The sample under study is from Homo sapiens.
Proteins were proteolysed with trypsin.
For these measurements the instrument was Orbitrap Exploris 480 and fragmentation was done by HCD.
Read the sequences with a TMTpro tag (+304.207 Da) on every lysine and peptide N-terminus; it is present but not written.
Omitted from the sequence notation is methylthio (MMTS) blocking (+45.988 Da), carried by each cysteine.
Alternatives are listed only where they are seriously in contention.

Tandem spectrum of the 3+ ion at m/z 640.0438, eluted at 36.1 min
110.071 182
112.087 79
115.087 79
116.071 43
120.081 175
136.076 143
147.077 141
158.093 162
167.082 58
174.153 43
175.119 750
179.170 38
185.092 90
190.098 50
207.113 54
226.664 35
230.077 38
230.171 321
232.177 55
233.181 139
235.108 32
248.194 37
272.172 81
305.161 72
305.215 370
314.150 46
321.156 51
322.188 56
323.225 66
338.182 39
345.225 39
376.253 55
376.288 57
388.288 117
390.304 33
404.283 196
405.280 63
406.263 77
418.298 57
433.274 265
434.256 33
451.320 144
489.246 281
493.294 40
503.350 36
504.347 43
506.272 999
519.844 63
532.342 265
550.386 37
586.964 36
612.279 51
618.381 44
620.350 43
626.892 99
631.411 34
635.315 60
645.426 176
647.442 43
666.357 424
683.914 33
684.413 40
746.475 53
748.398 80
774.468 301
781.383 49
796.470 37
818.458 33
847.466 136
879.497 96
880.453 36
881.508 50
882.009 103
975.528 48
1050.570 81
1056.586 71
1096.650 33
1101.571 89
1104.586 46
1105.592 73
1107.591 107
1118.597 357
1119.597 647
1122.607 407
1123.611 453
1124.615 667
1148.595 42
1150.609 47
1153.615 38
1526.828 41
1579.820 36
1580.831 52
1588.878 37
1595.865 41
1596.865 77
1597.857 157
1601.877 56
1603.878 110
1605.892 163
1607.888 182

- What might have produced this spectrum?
  1. TSLKVDNLTYR (99%)

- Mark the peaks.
  112.087: imm(R-NH3) | 136.076: imm(Y) | 158.093: y1-NH3 | 175.119: y1 | 305.215: whole tag | 321.156: y2-NH3 | 338.182: y2 | 406.263: b1 | 493.294: b2 | 519.844: b4 2+ | 618.381: b6-NH3 2+ | 626.892: b6 2+ | 666.357: y5 | 683.914: b7 2+ | 684.413: b7 2+ iso1 | 781.383: y6 | 880.453: y7

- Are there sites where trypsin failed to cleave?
  The sequence shows 1: after K4.